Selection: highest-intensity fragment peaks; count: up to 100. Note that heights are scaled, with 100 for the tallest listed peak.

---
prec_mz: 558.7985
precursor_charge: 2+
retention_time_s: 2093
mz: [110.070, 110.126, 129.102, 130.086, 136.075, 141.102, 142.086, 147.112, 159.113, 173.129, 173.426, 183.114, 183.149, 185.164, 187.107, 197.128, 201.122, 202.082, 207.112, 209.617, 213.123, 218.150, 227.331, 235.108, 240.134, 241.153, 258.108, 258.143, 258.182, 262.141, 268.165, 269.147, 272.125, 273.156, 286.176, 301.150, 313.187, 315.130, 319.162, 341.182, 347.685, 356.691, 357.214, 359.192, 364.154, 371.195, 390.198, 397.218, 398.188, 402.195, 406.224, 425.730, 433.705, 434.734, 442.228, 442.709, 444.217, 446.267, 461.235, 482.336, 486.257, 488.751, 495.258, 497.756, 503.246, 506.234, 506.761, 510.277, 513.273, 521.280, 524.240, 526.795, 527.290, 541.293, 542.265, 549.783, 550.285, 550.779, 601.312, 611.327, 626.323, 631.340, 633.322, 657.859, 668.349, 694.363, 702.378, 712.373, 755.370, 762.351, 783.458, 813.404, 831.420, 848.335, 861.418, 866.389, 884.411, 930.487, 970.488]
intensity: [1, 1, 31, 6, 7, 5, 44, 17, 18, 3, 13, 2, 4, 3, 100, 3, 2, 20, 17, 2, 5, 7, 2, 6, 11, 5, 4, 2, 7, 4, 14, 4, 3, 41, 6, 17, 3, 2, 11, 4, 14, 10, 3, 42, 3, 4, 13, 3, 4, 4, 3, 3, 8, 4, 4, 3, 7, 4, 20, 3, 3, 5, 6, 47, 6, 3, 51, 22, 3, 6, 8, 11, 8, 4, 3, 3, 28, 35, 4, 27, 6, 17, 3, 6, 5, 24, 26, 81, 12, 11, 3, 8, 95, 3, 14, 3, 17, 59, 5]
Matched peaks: 147.112 (y1); 262.141 (y2); 319.162 (y3); 390.198 (y4); 461.235 (y5); 631.340 (y7); 702.378 (y8); 831.420 (y9); 930.487 (y10); 286.176 (b2); 486.257 (b4); 970.488 (b10); 129.102 (y1-H2O); 130.086 (y1-NH3); 301.150 (y3-H2O); 813.404 (y9-H2O); 268.165 (b2-H2O); 269.147 (b2-NH3); 398.188 (b3-NH3); 159.113 (a1); 258.182 (a2); 550.285 (parent-NH3++); 272.125 (internal EAA); 313.187 (internal AAVA); 315.130 (internal AAGD); 371.195 (internal VEAA)
First choice: K(cm)VEAAVAAGDK (favoured, 75%)

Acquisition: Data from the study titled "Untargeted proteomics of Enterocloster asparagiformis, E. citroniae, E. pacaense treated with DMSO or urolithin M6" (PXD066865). The sample: material: cell lysate; treatment: vehicle (DMSO); time: 4 h. The enzyme used for digestion was trypsin. Data were collected on Orbitrap Fusion.